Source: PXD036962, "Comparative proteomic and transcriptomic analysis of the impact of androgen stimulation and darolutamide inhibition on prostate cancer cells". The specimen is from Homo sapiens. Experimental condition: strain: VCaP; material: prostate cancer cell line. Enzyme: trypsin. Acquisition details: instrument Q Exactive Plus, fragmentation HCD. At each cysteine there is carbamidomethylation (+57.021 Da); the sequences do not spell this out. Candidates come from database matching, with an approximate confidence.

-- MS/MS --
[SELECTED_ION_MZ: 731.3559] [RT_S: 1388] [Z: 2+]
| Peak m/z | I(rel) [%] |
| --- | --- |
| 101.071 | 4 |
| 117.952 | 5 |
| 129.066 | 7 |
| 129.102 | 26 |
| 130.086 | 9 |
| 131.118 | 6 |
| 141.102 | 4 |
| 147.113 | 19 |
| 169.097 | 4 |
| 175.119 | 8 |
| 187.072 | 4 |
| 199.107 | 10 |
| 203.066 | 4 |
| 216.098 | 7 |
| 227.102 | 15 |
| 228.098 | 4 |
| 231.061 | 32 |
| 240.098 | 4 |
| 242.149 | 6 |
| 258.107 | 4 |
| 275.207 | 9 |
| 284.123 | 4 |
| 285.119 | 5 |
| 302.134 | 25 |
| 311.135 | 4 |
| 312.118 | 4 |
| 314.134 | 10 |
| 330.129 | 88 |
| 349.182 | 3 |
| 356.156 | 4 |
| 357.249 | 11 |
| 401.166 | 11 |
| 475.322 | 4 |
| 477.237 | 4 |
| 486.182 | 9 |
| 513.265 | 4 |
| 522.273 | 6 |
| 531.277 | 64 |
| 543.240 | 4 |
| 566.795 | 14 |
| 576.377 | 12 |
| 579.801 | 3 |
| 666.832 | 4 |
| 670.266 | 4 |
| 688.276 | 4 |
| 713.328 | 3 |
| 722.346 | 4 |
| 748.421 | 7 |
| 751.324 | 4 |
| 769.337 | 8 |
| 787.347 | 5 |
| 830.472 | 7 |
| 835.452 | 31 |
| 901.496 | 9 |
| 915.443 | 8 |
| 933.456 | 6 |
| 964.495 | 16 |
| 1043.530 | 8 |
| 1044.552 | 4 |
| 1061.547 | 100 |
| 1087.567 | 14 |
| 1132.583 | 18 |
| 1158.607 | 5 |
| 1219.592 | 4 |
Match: DDVAPESGDTTVKK [almost certain, 99%]
Formula: C60H100N16O26; Precursor error: -1.5 ppm; Cleavages seen: 10 of 13; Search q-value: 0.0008; Protein match: Ribosomal L1 domain-containing protein 1 (RSL1D1, O76021); Protein positions: 319-332; Residues whose order the peaks leave open: G8-D9, T11-V12
Identified fragments: 1061.547 -> y10 | 330.129 -> b3 | 531.277 -> y10++ | 231.061 -> b2 | 835.452 -> y8 | 129.102 -> y1-H2O | 302.134 -> a3 | 147.113 -> y1 | 1132.583 -> y11 | 964.495 -> y9 | 227.102 -> PE internal | 566.795 -> y11++ | 576.377 -> y5 | 401.166 -> b4 | 357.249 -> y3-NH3 | 199.107 -> PE-CO internal | 314.134 -> PES internal | 130.086 -> y1-NH3 | 275.207 -> y2 | 486.182 -> PESGD internal | 1043.530 -> y10-H2O | 748.421 -> y7 | 522.273 -> y10-H2O++ | 203.066 -> a2 | 312.118 -> b3-H2O | 141.102 -> AP-CO internal | 475.322 -> y4 | 169.097 -> AP internal | 722.346 -> p-H2O++